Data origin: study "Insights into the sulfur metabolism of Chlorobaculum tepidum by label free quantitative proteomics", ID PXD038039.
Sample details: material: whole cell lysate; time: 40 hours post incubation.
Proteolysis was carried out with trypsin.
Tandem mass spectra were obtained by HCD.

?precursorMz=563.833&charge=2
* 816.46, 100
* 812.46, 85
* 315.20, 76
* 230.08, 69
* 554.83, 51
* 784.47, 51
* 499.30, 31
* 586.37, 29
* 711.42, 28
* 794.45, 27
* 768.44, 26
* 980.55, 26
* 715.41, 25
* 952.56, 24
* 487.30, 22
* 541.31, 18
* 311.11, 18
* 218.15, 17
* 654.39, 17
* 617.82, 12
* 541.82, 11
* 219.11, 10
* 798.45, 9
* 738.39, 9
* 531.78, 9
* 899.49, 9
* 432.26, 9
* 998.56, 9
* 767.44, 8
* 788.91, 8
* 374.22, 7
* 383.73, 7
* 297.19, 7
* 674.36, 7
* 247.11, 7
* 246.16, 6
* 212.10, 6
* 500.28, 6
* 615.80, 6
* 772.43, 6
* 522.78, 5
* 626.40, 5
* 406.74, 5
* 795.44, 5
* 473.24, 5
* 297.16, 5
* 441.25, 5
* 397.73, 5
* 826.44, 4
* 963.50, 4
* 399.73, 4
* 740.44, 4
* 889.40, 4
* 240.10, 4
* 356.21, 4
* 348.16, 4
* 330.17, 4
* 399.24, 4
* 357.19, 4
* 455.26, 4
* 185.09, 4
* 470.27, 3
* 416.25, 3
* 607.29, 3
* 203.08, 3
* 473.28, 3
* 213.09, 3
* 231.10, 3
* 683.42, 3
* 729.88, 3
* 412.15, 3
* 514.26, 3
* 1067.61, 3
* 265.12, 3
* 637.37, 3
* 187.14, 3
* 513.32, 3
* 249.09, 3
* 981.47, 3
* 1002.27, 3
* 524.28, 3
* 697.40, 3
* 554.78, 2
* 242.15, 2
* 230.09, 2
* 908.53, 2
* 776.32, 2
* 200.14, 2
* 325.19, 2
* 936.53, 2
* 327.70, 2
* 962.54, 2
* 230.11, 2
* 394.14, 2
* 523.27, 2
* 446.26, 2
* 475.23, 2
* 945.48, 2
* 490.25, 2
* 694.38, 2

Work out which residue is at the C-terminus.
Lysine (K).

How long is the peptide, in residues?
Peptide length = 11 residues.

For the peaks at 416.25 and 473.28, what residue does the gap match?
Difference 57.03, in line with glycine (G) (residue mass 57.02).

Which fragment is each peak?
218.15	y2
315.20	y3
416.25	y4
473.28	y5
399.24	b3
470.27	b4
541.31	b5
654.39	b6
327.70	b6++
711.42	b7
356.21	b7++
812.46	b8
406.74	b8++
455.26	b9++
980.55	b10
200.14	y2-H2O
297.19	y3-H2O
524.28	b5-NH3
637.37	b6-NH3
694.38	b7-NH3
794.45	b8-H2O
397.73	b8-H2O++
446.26	b9-H2O++
962.54	b10-H2O
513.32	a5
626.40	a6
683.42	a7
784.47	a8
952.56	a10
554.83	precursor-H2O++
242.15	internal ALG

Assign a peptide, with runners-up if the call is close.
RLEAALGTPAK
Probability correct: 99%
Runners-up: none close
Further peaks fit a co-eluting peptide: YM[+15.9949]TEVLQAR, 2+, precursor 563.78. Ions: y2 246.16, b2 311.11, y3 374.22, b3 412.15, y4 487.30, y5 586.37, y6 715.41, y7 816.46, y8 963.50